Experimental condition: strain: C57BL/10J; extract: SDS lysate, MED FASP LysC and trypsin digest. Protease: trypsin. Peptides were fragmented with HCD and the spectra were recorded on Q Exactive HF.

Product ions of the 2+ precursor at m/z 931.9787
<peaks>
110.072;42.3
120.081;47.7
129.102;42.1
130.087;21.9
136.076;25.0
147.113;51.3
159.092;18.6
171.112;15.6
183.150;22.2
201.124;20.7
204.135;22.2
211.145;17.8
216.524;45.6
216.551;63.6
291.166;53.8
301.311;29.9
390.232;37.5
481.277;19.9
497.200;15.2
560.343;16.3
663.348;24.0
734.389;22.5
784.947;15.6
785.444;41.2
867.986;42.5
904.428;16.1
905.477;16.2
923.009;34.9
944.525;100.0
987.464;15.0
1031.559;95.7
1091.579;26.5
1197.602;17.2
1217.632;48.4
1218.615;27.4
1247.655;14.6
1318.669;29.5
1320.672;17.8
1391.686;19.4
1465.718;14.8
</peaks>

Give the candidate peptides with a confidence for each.
IGVGAM[Oxidation]TWSPLACGIVSGK
Estimated probability: 0.99

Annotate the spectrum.
147.113 [y1] | 204.135 [y2] | 291.166 [y3] | 390.232 [y4] | 560.343 [y6] | 663.348 [y7] | 734.389 [y8] | 944.525 [y10] | 1031.559 [y11] | 1217.632 [y12] | 1318.669 [y13] | 1465.718 [y14] | 171.112 [b2] | 129.102 [y1-H2O] | 130.087 [y1-NH3] | 481.277 [b6-CH4SO] | 183.150 [internal PL-CO] | 211.145 [internal PL] | 159.092 [immonium W]

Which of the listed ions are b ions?
b2.

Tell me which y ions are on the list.
y1, y2, y3, y4, y6, y7, y8, y10, y11, y12, y13 and y14.

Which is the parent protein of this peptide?
Voltage-gated potassium channel subunit beta-2 (Kcnab2, P62482), residues 236 to 254.

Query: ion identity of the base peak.
m/z 944.525 represents y10, namely the last 10 residues (PLACGIVSGK), charge 1+.